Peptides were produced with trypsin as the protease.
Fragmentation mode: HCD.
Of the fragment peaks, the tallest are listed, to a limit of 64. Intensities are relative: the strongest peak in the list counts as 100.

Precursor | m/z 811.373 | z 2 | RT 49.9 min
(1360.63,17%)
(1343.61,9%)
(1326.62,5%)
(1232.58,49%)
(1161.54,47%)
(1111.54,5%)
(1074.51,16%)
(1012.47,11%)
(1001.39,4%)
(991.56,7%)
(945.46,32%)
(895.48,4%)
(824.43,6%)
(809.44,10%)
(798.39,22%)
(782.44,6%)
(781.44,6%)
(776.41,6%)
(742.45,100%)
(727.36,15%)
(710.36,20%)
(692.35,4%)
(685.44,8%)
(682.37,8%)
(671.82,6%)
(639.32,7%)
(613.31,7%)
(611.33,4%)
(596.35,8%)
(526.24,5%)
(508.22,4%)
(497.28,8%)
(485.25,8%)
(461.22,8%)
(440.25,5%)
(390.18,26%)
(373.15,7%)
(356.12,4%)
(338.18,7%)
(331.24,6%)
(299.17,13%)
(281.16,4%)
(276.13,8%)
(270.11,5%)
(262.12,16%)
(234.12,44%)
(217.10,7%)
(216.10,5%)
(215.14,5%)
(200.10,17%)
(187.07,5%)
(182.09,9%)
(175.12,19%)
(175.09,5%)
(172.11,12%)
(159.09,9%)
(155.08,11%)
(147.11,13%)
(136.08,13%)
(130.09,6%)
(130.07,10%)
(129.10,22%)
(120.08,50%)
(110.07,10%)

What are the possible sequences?
NFQASEFANQFYR (0.99)

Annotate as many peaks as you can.
120.08  Imm-F
1232.58  y10
1161.54  y9
234.12  a2
945.46  y7
390.18  b3
798.39  y6
175.12  y1
200.10  int QA
1360.63  y11
262.12  b2
1074.51  y8
727.36  y5
136.08  Imm-Y
172.11  int QA-CO
1343.61  y11-NH3
276.13  int FQ
461.22  b4
485.25  y3
338.18  y2
373.15  b3-NH3
613.31  y4
671.82  y11-H2O(2+)

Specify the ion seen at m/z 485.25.
mz=485.25; ion=y3; description=the last 3 residues (FYR), charge 1+

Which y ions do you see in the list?
y1, y2, y3, y4, y5, y6, y7, y8, y9, y10 and y11.